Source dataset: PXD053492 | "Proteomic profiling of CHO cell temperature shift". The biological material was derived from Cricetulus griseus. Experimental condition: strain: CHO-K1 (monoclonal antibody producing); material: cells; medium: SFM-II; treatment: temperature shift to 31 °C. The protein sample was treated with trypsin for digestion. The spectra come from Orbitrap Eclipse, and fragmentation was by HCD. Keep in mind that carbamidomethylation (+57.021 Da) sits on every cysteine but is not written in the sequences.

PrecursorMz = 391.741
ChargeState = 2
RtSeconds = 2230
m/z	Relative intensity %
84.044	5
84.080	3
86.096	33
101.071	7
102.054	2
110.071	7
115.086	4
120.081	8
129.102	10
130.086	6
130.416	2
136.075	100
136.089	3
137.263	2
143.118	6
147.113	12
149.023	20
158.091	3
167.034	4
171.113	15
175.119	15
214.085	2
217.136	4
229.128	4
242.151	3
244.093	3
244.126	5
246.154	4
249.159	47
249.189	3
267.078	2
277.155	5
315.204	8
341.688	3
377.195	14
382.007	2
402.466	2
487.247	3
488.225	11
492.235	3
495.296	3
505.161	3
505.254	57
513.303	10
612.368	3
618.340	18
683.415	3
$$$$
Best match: VAVPTPAK
Estimated probability: 0.90
Elemental formula: C36H63N9O10
Calculated monoisotopic mass: 781.4698 Da
Explained intensity: 16%
Bonds covered: 5 of 7
Residues whose order the peaks leave open: P4-T5, P6-A7
Ions assigned:
mz,ion
84.080,Imm-K-NH3
129.102,y1-H2O
130.086,y1-NH3
143.118,a2
147.113,y1
171.113,b2
315.204,y3
495.296,y5-H2O
513.303,y5
612.368,y6
683.415,y7